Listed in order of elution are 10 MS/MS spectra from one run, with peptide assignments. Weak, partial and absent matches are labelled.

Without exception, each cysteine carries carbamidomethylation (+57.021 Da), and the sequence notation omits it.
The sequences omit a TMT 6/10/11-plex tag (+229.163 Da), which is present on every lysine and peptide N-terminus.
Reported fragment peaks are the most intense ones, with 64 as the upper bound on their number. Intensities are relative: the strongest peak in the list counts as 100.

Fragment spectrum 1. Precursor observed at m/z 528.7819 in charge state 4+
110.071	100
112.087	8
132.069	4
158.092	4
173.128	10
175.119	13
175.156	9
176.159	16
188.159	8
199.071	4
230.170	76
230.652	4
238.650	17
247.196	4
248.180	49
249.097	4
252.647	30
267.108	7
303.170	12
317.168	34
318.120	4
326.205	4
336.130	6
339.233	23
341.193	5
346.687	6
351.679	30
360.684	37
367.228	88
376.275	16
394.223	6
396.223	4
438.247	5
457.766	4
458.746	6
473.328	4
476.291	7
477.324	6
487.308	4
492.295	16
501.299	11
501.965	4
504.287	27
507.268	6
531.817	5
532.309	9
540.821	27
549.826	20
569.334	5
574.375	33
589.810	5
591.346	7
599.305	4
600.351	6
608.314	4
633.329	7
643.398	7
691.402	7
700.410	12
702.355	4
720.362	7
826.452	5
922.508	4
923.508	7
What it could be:
1. HHESIT[+79.9663]PPSRSPTK | likely, 75%
2. HHESITPPSRS[+79.9663]PTK | unlikely, 15%
3. HHES[+79.9663]ITPPSRSPTK | unlikely, 5%
Protein's organism: Homo sapiens
Fragment annotation, taking the likeliest candidate:
110.071	100	Imm-H
112.087	8	Imm-R-17
132.069	4	unassigned
158.092	4	unassigned
173.128	10	unassigned
175.119	13	unassigned
175.156	9	unassigned
176.159	16	unassigned
188.159	8	unassigned
199.071	4	unassigned
230.170	76	intact tag
230.652	4	y2-17(2+)
238.650	17	unassigned
247.196	4	unassigned
248.180	49	unassigned
249.097	4	internal-HE-18
252.647	30	b2(2+)
267.108	7	internal-HE
303.170	12	unassigned
317.168	34	b3(2+)
318.120	4	unassigned
326.205	4	unassigned
336.130	6	unassigned
339.233	23	a1
341.193	5	internal-PSR
346.687	6	unassigned
351.679	30	b4-18(2+)
360.684	37	b4(2+)
367.228	88	b1
376.275	16	y1
394.223	6	unassigned
396.223	4	unassigned
438.247	5	internal-PPSR
457.766	4	unassigned
458.746	6	b6-98(2+)
473.328	4	unassigned
476.291	7	a2
477.324	6	y2
487.308	4	unassigned
492.295	16	y7-18(2+)
501.299	11	y7(2+)
501.965	4	unassigned
504.287	27	b2
507.268	6	b7-98(2+)
531.817	5	unassigned
532.309	9	unassigned
540.821	27	y8-18(2+)
549.826	20	y8(2+)
569.334	5	unassigned
574.375	33	y3
589.810	5	unassigned
591.346	7	y9-98(2+)
599.305	4	unassigned
600.351	6	unassigned
608.314	4	unassigned
633.329	7	b3
643.398	7	y4-18
691.402	7	y11-98(2+)
700.410	12	unassigned
702.355	4	b4-18
720.362	7	b4
826.452	5	unassigned
922.508	4	unassigned
923.508	7	unassigned

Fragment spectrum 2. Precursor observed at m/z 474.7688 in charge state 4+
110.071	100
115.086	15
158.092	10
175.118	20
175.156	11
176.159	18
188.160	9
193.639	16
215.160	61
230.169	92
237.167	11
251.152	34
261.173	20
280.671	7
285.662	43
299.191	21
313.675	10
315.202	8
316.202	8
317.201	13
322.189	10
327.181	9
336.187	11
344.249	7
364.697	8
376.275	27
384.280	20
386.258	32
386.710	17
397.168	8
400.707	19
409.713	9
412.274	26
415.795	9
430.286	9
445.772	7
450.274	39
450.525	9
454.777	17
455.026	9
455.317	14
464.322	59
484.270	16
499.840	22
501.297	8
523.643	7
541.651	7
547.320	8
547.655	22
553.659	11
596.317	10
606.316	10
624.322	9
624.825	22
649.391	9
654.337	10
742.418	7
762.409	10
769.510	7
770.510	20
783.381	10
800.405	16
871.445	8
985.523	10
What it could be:
1. RDS[+79.9663]TEAPKPK | probable, 95%
Protein's organism: Homo sapiens
Fragment annotation:
110.071	100	unassigned
115.086	15	unassigned
158.092	10	unassigned
175.118	20	unassigned
175.156	11	unassigned
176.159	18	unassigned
188.160	9	unassigned
193.639	16	b1(2+)
215.160	61	unassigned
230.169	92	intact tag
237.167	11	y2(2+)
251.152	34	b2(2+)
261.173	20	unassigned
280.671	7	unassigned
285.662	43	b3-98(2+)
299.191	21	unassigned
313.675	10	unassigned
315.202	8	unassigned
316.202	8	unassigned
317.201	13	unassigned
322.189	10	unassigned
327.181	9	unassigned
336.187	11	b4-98(2+)
344.249	7	unassigned
364.697	8	unassigned
376.275	27	y1
384.280	20	unassigned
386.258	32	unassigned
386.710	17	unassigned
397.168	8	unassigned
400.707	19	b5-98(2+)
409.713	9	unassigned
412.274	26	unassigned
415.795	9	y3(2+)
430.286	9	unassigned
445.772	7	unassigned
450.274	39	prec-98(4+)
450.525	9	prec-98(4+) iso1
454.777	17	unassigned
455.026	9	unassigned
455.317	14	y2-18
464.322	59	y4(2+)
484.270	16	b2-17
499.840	22	y5(2+)
501.297	8	b2
523.643	7	unassigned
541.651	7	unassigned
547.320	8	unassigned
547.655	22	unassigned
553.659	11	unassigned
596.317	10	unassigned
606.316	10	unassigned
624.322	9	unassigned
624.825	22	unassigned
649.391	9	y8-98(2+)
654.337	10	unassigned
742.418	7	unassigned
762.409	10	unassigned
769.510	7	unassigned
770.510	20	unassigned
783.381	10	unassigned
800.405	16	b5-98
871.445	8	b6-98
985.523	10	unassigned

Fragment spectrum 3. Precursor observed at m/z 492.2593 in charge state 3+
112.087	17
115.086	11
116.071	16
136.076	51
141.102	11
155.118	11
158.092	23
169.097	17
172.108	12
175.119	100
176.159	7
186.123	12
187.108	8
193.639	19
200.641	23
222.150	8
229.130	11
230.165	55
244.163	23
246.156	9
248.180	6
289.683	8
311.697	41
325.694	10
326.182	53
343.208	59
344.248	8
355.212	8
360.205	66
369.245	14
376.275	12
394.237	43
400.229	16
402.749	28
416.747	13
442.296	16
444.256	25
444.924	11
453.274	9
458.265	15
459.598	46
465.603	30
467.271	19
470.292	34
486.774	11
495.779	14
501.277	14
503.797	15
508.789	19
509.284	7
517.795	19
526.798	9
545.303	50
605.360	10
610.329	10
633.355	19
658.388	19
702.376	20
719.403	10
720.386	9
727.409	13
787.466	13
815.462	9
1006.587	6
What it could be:
1. RTYS[+79.9663]LTTPAR | confident, 99%
Protein's organism: Homo sapiens
Fragment annotation:
112.087	17	Imm-R-17
115.086	11	unassigned
116.071	16	unassigned
136.076	51	Imm-Y
141.102	11	internal-PA-28
155.118	11	unassigned
158.092	23	y1-17
169.097	17	internal-PA
172.108	12	y3(2+)
175.119	100	y1
176.159	7	unassigned
186.123	12	unassigned
187.108	8	unassigned
193.639	19	b1(2+)
200.641	23	unassigned
222.150	8	unassigned
229.130	11	y2-17
230.165	55	unassigned
244.163	23	b2(2+)
246.156	9	y2
248.180	6	unassigned
289.683	8	unassigned
311.697	41	unassigned
325.694	10	b3(2+)
326.182	53	y3-17
343.208	59	y3
344.248	8	unassigned
355.212	8	unassigned
360.205	66	b4-98(2+)
369.245	14	unassigned
376.275	12	unassigned
394.237	43	unassigned
400.229	16	unassigned
402.749	28	unassigned
416.747	13	b5-98(2+)
442.296	16	unassigned
444.256	25	y4
444.924	11	unassigned
453.274	9	unassigned
458.265	15	unassigned
459.598	46	prec-98(3+)
465.603	30	unassigned
467.271	19	b6-98(2+)
470.292	34	b2-17
486.774	11	unassigned
495.779	14	unassigned
501.277	14	unassigned
503.797	15	unassigned
508.789	19	unassigned
509.284	7	unassigned
517.795	19	b7-98(2+)
526.798	9	unassigned
545.303	50	y5
605.360	10	unassigned
610.329	10	unassigned
633.355	19	b3-17
658.388	19	y6
702.376	20	unassigned
719.403	10	b4-98
720.386	9	unassigned
727.409	13	y7-98
787.466	13	unassigned
815.462	9	unassigned
1006.587	6	unassigned

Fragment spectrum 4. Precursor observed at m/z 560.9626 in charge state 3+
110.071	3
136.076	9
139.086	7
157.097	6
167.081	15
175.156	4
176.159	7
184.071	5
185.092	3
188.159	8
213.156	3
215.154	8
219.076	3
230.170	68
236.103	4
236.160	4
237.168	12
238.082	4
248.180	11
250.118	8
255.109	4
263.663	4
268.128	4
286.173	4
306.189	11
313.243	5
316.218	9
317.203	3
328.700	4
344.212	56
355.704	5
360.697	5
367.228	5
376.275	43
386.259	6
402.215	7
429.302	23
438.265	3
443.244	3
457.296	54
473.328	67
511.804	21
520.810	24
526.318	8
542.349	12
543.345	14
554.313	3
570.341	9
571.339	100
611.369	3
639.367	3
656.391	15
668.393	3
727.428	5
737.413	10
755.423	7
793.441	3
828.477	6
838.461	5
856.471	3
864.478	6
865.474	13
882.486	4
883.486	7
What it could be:
1. NINPSTANS[+79.9663]PK | confident, 99%
Protein's organism: Homo sapiens
Fragment annotation:
110.071	3	unassigned
136.076	9	unassigned
139.086	7	unassigned
157.097	6	internal-PS-28
167.081	15	internal-PS-18
175.156	4	unassigned
176.159	7	unassigned
184.071	5	unassigned
185.092	3	internal-PS
188.159	8	unassigned
213.156	3	unassigned
215.154	8	unassigned
219.076	3	unassigned
230.170	68	intact tag
236.103	4	unassigned
236.160	4	unassigned
237.168	12	y2(2+)
238.082	4	unassigned
248.180	11	unassigned
250.118	8	unassigned
255.109	4	unassigned
263.663	4	unassigned
268.128	4	unassigned
286.173	4	unassigned
306.189	11	unassigned
313.243	5	unassigned
316.218	9	a1
317.203	3	unassigned
328.700	4	y4-98(2+)
344.212	56	b1
355.704	5	unassigned
360.697	5	unassigned
367.228	5	unassigned
376.275	43	y1
386.259	6	unassigned
402.215	7	unassigned
429.302	23	a2
438.265	3	unassigned
443.244	3	unassigned
457.296	54	b2
473.328	67	y2
511.804	21	unassigned
520.810	24	unassigned
526.318	8	unassigned
542.349	12	y3-98
543.345	14	a3
554.313	3	b3-17
570.341	9	unassigned
571.339	100	b3
611.369	3	unassigned
639.367	3	unassigned
656.391	15	y4-98
668.393	3	b4
727.428	5	y5-98
737.413	10	b5-18
755.423	7	b5
793.441	3	unassigned
828.477	6	y6-98
838.461	5	b6-18
856.471	3	b6
864.478	6	unassigned
865.474	13	unassigned
882.486	4	unassigned
883.486	7	unassigned

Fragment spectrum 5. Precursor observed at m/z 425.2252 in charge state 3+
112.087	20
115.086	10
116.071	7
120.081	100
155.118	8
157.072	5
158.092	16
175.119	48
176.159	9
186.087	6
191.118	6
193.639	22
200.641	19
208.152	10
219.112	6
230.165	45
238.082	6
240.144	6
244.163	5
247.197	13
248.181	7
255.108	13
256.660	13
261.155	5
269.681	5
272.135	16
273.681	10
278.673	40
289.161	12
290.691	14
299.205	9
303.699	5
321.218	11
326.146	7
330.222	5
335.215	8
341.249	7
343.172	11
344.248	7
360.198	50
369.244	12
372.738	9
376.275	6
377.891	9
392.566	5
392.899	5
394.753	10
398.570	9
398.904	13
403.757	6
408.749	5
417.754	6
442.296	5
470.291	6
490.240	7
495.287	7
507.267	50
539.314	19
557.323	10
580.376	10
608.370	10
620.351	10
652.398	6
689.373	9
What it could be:
1. RTS[+79.9663]LFANR | confident, 98%
Protein's organism: Homo sapiens
Fragment annotation:
112.087	20	Imm-R-17
115.086	10	unassigned
116.071	7	unassigned
120.081	100	Imm-F
155.118	8	unassigned
157.072	5	unassigned
158.092	16	y1-17
175.119	48	y1
176.159	9	unassigned
186.087	6	internal-AN
191.118	6	internal-FA-28
193.639	22	b1(2+)
200.641	19	unassigned
208.152	10	unassigned
219.112	6	internal-FA
230.165	45	unassigned
238.082	6	unassigned
240.144	6	unassigned
244.163	5	b2(2+)
247.197	13	unassigned
248.181	7	unassigned
255.108	13	unassigned
256.660	13	unassigned
261.155	5	unassigned
269.681	5	unassigned
272.135	16	y2-17
273.681	10	unassigned
278.673	40	b3-98(2+)
289.161	12	y2
290.691	14	unassigned
299.205	9	unassigned
303.699	5	unassigned
321.218	11	unassigned
326.146	7	unassigned
330.222	5	unassigned
335.215	8	b4-98(2+)
341.249	7	unassigned
343.172	11	y3-17
344.248	7	unassigned
360.198	50	y3
369.244	12	unassigned
372.738	9	unassigned
376.275	6	unassigned
377.891	9	unassigned
392.566	5	prec-98(3+)
392.899	5	prec-98(3+) iso1
394.753	10	unassigned
398.570	9	unassigned
398.904	13	unassigned
403.757	6	unassigned
408.749	5	b5-98(2+)
417.754	6	unassigned
442.296	5	unassigned
470.291	6	b2-17
490.240	7	y4-17
495.287	7	unassigned
507.267	50	y4
539.314	19	unassigned
557.323	10	unassigned
580.376	10	unassigned
608.370	10	unassigned
620.351	10	y5
652.398	6	unassigned
689.373	9	y6-98

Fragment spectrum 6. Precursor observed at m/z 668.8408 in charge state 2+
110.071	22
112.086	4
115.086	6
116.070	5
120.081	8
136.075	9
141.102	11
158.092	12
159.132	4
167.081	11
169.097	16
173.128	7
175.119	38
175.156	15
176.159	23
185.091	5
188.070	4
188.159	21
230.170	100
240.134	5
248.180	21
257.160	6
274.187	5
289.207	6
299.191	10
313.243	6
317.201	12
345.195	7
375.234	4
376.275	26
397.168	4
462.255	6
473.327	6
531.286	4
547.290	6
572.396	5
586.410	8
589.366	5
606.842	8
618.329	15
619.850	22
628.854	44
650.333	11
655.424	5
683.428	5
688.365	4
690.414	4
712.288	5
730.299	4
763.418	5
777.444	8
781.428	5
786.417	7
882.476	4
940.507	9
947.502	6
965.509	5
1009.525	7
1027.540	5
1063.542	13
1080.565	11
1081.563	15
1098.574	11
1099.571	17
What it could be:
1. S[+79.9663]YSTLTTVR | confident, 99%
Protein's organism: Homo sapiens
Fragment annotation:
110.071	22	unassigned
112.086	4	Imm-R-17
115.086	6	unassigned
116.070	5	unassigned
120.081	8	unassigned
136.075	9	Imm-Y
141.102	11	unassigned
158.092	12	y1-17
159.132	4	unassigned
167.081	11	unassigned
169.097	16	unassigned
173.128	7	unassigned
175.119	38	y1
175.156	15	unassigned
176.159	23	unassigned
185.091	5	unassigned
188.070	4	unassigned
188.159	21	unassigned
230.170	100	intact tag
240.134	5	unassigned
248.180	21	unassigned
257.160	6	y2-17
274.187	5	y2
289.207	6	unassigned
299.191	10	unassigned
313.243	6	unassigned
317.201	12	unassigned
345.195	7	unassigned
375.234	4	y3
376.275	26	unassigned
397.168	4	b1
462.255	6	b2-98
473.327	6	unassigned
531.286	4	unassigned
547.290	6	unassigned
572.396	5	unassigned
586.410	8	unassigned
589.366	5	y5
606.842	8	unassigned
618.329	15	unassigned
619.850	22	prec-98(2+)
628.854	44	unassigned
650.333	11	b4-98
655.424	5	unassigned
683.428	5	unassigned
688.365	4	unassigned
690.414	4	y6
712.288	5	unassigned
730.299	4	b4-18
763.418	5	b5-98
777.444	8	y7
781.428	5	unassigned
786.417	7	unassigned
882.476	4	unassigned
940.507	9	y8
947.502	6	unassigned
965.509	5	b7-98
1009.525	7	unassigned
1027.540	5	unassigned
1063.542	13	unassigned
1080.565	11	unassigned
1081.563	15	unassigned
1098.574	11	unassigned
1099.571	17	unassigned

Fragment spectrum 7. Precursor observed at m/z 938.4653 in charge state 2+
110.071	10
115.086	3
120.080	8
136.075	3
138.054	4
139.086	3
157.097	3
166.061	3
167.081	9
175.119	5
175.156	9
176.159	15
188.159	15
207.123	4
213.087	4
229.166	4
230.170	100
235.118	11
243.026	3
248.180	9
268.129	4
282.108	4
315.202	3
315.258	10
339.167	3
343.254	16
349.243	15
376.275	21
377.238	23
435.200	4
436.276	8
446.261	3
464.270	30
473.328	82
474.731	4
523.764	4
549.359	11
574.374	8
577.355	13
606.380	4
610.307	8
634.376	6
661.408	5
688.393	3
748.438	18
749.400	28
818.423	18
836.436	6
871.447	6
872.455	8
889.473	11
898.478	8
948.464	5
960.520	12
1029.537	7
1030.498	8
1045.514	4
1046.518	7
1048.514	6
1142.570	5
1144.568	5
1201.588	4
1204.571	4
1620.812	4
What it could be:
1. FSIGDS[+79.9663]PDSSTPK | confident, 99%
Protein's organism: Homo sapiens
Fragment annotation:
110.071	10	unassigned
115.086	3	unassigned
120.080	8	Imm-F
136.075	3	unassigned
138.054	4	unassigned
139.086	3	unassigned
157.097	3	unassigned
166.061	3	unassigned
167.081	9	unassigned
175.119	5	unassigned
175.156	9	unassigned
176.159	15	unassigned
188.159	15	unassigned
207.123	4	unassigned
213.087	4	internal-PD
229.166	4	unassigned
230.170	100	intact tag
235.118	11	unassigned
243.026	3	unassigned
248.180	9	unassigned
268.129	4	unassigned
282.108	4	unassigned
315.202	3	unassigned
315.258	10	unassigned
339.167	3	unassigned
343.254	16	unassigned
349.243	15	a1
376.275	21	y1
377.238	23	b1
435.200	4	unassigned
436.276	8	a2
446.261	3	b2-18
464.270	30	b2
473.328	82	y2
474.731	4	unassigned
523.764	4	unassigned
549.359	11	a3
574.374	8	y3
577.355	13	b3
606.380	4	a4
610.307	8	unassigned
634.376	6	b4
661.408	5	y4
688.393	3	unassigned
748.438	18	y5
749.400	28	b5
818.423	18	b6-98
836.436	6	unassigned
871.447	6	unassigned
872.455	8	unassigned
889.473	11	prec-98(2+)
898.478	8	unassigned
948.464	5	unassigned
960.520	12	y7
1029.537	7	y8-98
1030.498	8	b8-98
1045.514	4	unassigned
1046.518	7	unassigned
1048.514	6	unassigned
1142.570	5	unassigned
1144.568	5	y9-98
1201.588	4	y10-98
1204.571	4	b10-98
1620.812	4	unassigned

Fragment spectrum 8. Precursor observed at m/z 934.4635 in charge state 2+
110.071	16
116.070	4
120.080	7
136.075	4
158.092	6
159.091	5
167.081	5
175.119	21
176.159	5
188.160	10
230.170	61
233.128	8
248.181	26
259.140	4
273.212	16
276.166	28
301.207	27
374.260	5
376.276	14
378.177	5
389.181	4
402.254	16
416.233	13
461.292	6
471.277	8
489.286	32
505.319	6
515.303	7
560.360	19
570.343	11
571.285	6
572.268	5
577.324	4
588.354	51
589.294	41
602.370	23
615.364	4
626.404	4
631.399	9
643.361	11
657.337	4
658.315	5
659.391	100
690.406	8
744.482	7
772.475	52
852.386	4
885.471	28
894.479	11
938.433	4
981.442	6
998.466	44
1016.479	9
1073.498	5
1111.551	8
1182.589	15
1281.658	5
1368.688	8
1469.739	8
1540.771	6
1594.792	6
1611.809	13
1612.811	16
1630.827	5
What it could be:
1. ATSVALPGWS[+79.9663]PSETR | confident, 99%
Protein's organism: Homo sapiens
Fragment annotation:
110.071	16	unassigned
116.070	4	unassigned
120.080	7	unassigned
136.075	4	unassigned
158.092	6	y1-17
159.091	5	Imm-W
167.081	5	unassigned
175.119	21	y1
176.159	5	unassigned
188.160	10	unassigned
230.170	61	intact tag
233.128	8	unassigned
248.181	26	unassigned
259.140	4	y2-17
273.212	16	a1
276.166	28	y2
301.207	27	b1
374.260	5	a2
376.276	14	unassigned
378.177	5	unassigned
389.181	4	unassigned
402.254	16	b2
416.233	13	unassigned
461.292	6	a3
471.277	8	b3-18
489.286	32	b3
505.319	6	unassigned
515.303	7	unassigned
560.360	19	a4
570.343	11	b4-18
571.285	6	y5-18
572.268	5	y5-17
577.324	4	unassigned
588.354	51	b4
589.294	41	y5
602.370	23	unassigned
615.364	4	unassigned
626.404	4	unassigned
631.399	9	a5
643.361	11	unassigned
657.337	4	unassigned
658.315	5	y6-98
659.391	100	b5
690.406	8	unassigned
744.482	7	a6
772.475	52	b6
852.386	4	unassigned
885.471	28	prec-98(2+)
894.479	11	unassigned
938.433	4	unassigned
981.442	6	unassigned
998.466	44	y9-98
1016.479	9	unassigned
1073.498	5	unassigned
1111.551	8	y10-98
1182.589	15	y11-98
1281.658	5	y12-98
1368.688	8	y13-98
1469.739	8	y14-98
1540.771	6	unassigned
1594.792	6	unassigned
1611.809	13	unassigned
1612.811	16	unassigned
1630.827	5	unassigned

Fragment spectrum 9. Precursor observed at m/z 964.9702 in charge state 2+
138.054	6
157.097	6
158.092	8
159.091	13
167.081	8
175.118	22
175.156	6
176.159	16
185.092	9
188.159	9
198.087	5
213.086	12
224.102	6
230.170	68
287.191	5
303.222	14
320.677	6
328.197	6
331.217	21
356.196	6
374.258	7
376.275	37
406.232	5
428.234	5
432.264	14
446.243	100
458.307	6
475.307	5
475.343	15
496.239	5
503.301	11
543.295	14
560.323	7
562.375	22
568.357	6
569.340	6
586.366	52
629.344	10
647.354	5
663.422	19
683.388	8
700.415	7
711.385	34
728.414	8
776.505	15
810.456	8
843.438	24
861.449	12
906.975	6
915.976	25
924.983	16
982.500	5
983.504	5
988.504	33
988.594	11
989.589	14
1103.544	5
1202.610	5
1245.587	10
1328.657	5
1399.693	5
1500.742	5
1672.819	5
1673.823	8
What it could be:
1. TTAGS[+79.9663]VDWTDQLGLR | confident, 99%
Protein's organism: Homo sapiens
Fragment annotation:
138.054	6	unassigned
157.097	6	unassigned
158.092	8	y1-17
159.091	13	Imm-W
167.081	8	unassigned
175.118	22	y1
175.156	6	unassigned
176.159	16	unassigned
185.092	9	unassigned
188.159	9	unassigned
198.087	5	unassigned
213.086	12	unassigned
224.102	6	unassigned
230.170	68	intact tag
287.191	5	unassigned
303.222	14	a1
320.677	6	unassigned
328.197	6	y3-17
331.217	21	b1
356.196	6	unassigned
374.258	7	unassigned
376.275	37	unassigned
406.232	5	unassigned
428.234	5	unassigned
432.264	14	b2
446.243	100	unassigned
458.307	6	y4
475.307	5	a3
475.343	15	unassigned
496.239	5	unassigned
503.301	11	b3
543.295	14	unassigned
560.323	7	b4
562.375	22	unassigned
568.357	6	unassigned
569.340	6	y5-17
586.366	52	y5
629.344	10	b5-98
647.354	5	unassigned
663.422	19	unassigned
683.388	8	y6-18
700.415	7	unassigned
711.385	34	unassigned
728.414	8	b6-98
776.505	15	unassigned
810.456	8	unassigned
843.438	24	b7-98
861.449	12	unassigned
906.975	6	unassigned
915.976	25	prec-98(2+)
924.983	16	unassigned
982.500	5	unassigned
983.504	5	unassigned
988.504	33	unassigned
988.594	11	unassigned
989.589	14	unassigned
1103.544	5	y9
1202.610	5	y10
1245.587	10	b10-98
1328.657	5	y12-98
1399.693	5	y13-98
1500.742	5	y14-98
1672.819	5	unassigned
1673.823	8	unassigned

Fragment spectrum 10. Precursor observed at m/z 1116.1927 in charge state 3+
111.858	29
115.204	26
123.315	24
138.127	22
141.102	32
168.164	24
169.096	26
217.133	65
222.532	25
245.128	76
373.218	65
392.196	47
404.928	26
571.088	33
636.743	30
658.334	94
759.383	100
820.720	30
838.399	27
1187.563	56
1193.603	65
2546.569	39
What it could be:
1. NQGETPTTEVPAPFFLPASLS[+79.9663]ANNT[+79.9663]PTR | unlikely, 25%
2. NQGETPTTEVPAPFFLPAS[+79.9663]LSANNT[+79.9663]PTR | unlikely, 25%
3. NQGETPTTEVPAPFFLPAS[+79.9663]LS[+79.9663]ANNTPTR | unlikely, 5%
Fragment annotation, taking the likeliest candidate:
111.858	29	unassigned
115.204	26	unassigned
123.315	24	unassigned
138.127	22	unassigned
141.102	32	unassigned
168.164	24	unassigned
169.096	26	unassigned
217.133	65	unassigned
222.532	25	unassigned
245.128	76	unassigned
373.218	65	y3
392.196	47	internal-PFF
404.928	26	unassigned
571.088	33	unassigned
636.743	30	unassigned
658.334	94	b4
759.383	100	b5
820.720	30	unassigned
838.399	27	unassigned
1187.563	56	b9
1193.603	65	unassigned
2546.569	39	unassigned

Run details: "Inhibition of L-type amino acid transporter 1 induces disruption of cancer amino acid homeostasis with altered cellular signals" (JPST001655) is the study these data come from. Organism of origin: Homo sapiens. Conditions of this sample: material: biliary tract cancer cells; strain: KKU-213; time: 30 min; extract: Fe(III)-IMAC phosphopeptide enrichment. Digestion was done with trypsin. Source instrument: Q Exactive.